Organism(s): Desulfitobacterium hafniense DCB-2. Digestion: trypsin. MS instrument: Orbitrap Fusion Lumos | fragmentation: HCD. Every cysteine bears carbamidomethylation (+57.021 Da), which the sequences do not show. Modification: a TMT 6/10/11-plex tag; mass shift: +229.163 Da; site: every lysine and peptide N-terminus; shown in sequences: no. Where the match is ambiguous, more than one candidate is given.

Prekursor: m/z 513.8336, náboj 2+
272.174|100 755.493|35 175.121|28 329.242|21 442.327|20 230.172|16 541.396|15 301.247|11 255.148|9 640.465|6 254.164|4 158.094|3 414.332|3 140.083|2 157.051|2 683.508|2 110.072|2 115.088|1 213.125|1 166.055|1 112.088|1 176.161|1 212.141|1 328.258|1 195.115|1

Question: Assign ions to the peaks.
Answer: 175.121: y1 | 272.174: y2 | 329.242: b1 | 442.327: b2 | 541.396: b3 | 640.465: b4 | 755.493: b5 | 158.094: y1-NH3 | 254.164: y2-H2O | 255.148: y2-NH3 | 301.247: a1 | 414.332: a2 | 112.088: immonium R-NH3 | 230.172: tag ion

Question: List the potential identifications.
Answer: VIVVDPR, 0.98

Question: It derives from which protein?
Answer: Formate dehydrogenase, alpha subunit (Dhaf_4271, B8FUK6), residues 249 to 255.

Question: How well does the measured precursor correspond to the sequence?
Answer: The error is +8.8 ppm relative to the theoretical m/z of 513.8291.